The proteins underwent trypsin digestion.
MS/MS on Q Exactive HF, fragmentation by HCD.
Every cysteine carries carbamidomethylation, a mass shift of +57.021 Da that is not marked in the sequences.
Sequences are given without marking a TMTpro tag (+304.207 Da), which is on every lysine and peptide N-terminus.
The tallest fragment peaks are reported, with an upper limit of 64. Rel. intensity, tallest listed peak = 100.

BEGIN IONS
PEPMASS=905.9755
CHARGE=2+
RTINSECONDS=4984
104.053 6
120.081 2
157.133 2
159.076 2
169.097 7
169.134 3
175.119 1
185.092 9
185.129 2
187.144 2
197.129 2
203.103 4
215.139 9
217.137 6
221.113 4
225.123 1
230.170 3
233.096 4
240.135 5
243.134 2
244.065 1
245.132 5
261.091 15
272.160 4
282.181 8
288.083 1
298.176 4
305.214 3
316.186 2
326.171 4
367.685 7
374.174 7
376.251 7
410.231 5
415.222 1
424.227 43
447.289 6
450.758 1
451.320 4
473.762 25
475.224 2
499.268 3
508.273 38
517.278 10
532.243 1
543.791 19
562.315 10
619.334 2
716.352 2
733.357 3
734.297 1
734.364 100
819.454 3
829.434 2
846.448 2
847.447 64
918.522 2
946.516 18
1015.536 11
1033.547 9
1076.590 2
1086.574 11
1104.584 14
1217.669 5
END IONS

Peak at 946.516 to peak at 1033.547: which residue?
gap=87.031; residue=serine (S); residue mass=87.032

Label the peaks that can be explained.
221.113 (y2) | 376.251 (b1) | 447.289 (b2) | 562.315 (b3) | 619.334 (b4) | 734.364 (b5) | 847.447 (b6) | 946.516 (b7) | 1033.547 (b8) | 1104.584 (b9) | 1217.669 (b10) | 203.103 (y2-H2O) | 316.186 (y3-H2O) | 716.352 (b5-H2O) | 829.434 (b6-H2O) | 1015.536 (b8-H2O) | 1086.574 (b9-H2O) | 819.454 (a6) | 918.522 (a7) | 1076.590 (a9) | 157.133 (int. AI-CO) | 159.076 (int. SA) | 185.129 (int. AI) | 187.144 (int. LT-CO) | 197.129 (int. LT-H2O) | 215.139 (int. LT) | 217.137 (int. IM-CO) | 225.123 (int. EL-H2O) | 233.096 (int. ME-CO) | 243.134 (int. EL) | 245.132 (int. IM) | 261.091 (int. ME) | 272.160 (int. SAI) | 288.083 (int. DGD) | 374.174 (int. IME) | 475.224 (int. MELT) | 104.053 (imm M) | 305.214 (cleaved tag)

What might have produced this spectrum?
AADGDIVSAIMELTT
Match confidence: 99%

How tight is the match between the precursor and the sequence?
+0.5 ppm, based on a calculated m/z of 905.9750.

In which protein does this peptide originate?
Nascent polypeptide-associated complex subunit alpha-like protein 1 (At3g12390, Q9LHG9), residues 189 to 203 (shared; other genes: 1).

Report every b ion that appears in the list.
b1, b2, b3, b4, b5, b6, b7, b8, b9 and b10.